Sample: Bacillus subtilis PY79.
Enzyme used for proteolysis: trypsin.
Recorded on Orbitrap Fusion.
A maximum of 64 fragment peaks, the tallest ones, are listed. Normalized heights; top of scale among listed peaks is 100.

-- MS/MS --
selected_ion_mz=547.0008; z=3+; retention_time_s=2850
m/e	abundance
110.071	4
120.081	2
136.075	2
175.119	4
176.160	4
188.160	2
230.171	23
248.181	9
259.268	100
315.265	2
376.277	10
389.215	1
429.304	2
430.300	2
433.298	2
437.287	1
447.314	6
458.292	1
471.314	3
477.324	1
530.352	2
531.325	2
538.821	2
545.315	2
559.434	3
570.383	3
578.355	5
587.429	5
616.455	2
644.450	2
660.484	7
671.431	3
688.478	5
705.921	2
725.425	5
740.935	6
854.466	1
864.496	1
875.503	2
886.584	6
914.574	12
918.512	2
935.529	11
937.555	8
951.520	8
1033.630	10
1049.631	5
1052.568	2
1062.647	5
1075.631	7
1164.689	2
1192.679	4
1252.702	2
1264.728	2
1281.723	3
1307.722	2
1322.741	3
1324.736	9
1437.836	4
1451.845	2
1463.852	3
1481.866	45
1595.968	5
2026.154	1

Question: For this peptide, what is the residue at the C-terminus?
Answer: K, that is, lysine.

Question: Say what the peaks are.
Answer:
376.277: y1 +K[TMT6plex]
447.314: y2 +A
578.355: y3 +M
725.425: y4 +F
854.466: y5 +E
951.520: y6 +P
1052.568: y7 +T
587.429: b1 +[TMT6plex]-K[TMT6plex]
688.478: b2 +T
914.574: b4 +PE
531.325: b5²⁺ +F
1192.679: b6 +M
429.304: y2-H2O
559.434: a1
660.484: a2
886.584: a4
1164.689: a6
120.081: imm(F)
230.171: cleaved tag

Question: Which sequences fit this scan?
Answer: [TMT6plex]-K[TMT6plex]TPEFMAK[TMT6plex]
Confidence in the match: confident

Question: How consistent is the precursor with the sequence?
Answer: The theoretical m/z is 547.0001, which gives an error of +1.4 ppm.

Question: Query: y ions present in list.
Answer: y1, y2, y3, y4, y5, y6 and y7.

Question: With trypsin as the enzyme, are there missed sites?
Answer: The enzyme failed to cut after K1, giving a count of 1.